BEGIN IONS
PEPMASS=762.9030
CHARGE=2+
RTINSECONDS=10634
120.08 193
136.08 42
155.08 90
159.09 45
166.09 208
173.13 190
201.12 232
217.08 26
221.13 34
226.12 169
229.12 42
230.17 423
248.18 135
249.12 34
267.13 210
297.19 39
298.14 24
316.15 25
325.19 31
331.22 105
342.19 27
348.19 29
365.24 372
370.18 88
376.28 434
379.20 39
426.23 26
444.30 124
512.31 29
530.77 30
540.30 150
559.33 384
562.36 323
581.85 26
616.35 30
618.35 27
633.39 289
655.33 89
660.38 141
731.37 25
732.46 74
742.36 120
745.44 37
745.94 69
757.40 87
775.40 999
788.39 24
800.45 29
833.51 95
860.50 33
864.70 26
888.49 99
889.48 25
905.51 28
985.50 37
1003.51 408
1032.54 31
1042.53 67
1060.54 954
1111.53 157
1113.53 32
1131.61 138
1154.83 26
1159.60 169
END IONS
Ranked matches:
- [TMT6plex]-TLDTDLDGVVTF | almost certain
Theoretical neutral mass: 1523.7922 Da | Mass error: -0.5 ppm | Share of listed intensity explained: 61% | From protein: Calpain-1 catalytic subunit (CAPN1, P07384) | Location: 691-702 | Precursor neutral mass: 1523.791 Da | Termini: one end was not made by the enzyme
Assigned peaks: imm. F at 120.08, y1 at 166.09, int. VT-CO at 173.13, int. VT at 201.12, int. DT at 217.08, int. LD at 229.12, intact tag at 230.17, y2-H2O at 249.12, y2 at 267.13, b1 at 331.22, y3-H2O at 348.19, b2 at 444.30, b3 at 559.33, b4 at 660.38, b5-H2O at 757.40, b5 at 775.40, a6 at 860.50, b6 at 888.49, b7-H2O at 985.50, b7 at 1003.51, a8 at 1032.54, b8-H2O at 1042.53, b8 at 1060.54, a9 at 1131.61, b9 at 1159.60

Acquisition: The analysed material came from Homo sapiens. Recorded for this sample: material: lung tissue; clinical group: never-smoker lung adenocarcinoma without EGFR or ALK alteration; extract: tryptic peptides, high-pH reversed-phase fraction, global proteome; fraction: 2. Proteolysis: trypsin. For these measurements the instrument was Q Exactive and fragmentation was done by HCD.